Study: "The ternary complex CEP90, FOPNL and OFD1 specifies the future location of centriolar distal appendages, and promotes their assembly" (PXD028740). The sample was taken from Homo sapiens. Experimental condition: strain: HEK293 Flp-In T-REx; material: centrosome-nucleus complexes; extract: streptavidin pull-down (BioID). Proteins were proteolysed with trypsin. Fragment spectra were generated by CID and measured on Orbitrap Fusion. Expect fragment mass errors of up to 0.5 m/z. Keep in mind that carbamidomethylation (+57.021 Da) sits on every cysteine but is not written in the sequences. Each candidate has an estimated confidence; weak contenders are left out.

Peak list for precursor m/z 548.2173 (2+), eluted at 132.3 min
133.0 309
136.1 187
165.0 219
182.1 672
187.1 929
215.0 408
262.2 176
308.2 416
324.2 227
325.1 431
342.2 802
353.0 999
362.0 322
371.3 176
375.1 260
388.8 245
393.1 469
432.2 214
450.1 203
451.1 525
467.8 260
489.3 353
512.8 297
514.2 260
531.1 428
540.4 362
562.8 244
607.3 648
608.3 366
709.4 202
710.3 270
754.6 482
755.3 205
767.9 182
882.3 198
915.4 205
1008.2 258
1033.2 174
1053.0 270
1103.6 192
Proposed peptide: DVFNMFCY (high)
PTMs: only the fixed ones
Precursor error: -0.1 ppm
Backbone bonds with an ion: 5 of 7
Neutral mass: 1094.420 Da
Peptide ends: one end was not made by the enzyme
Marked peaks: 187.1 -> a2; 342.2 -> y2; 182.1 -> y1; 607.3 -> b5; 754.6 -> b6; 215.0 -> b2; 489.3 -> y3; 362.0 -> b3; 324.2 -> y2-H2O; 136.1 -> immonium Y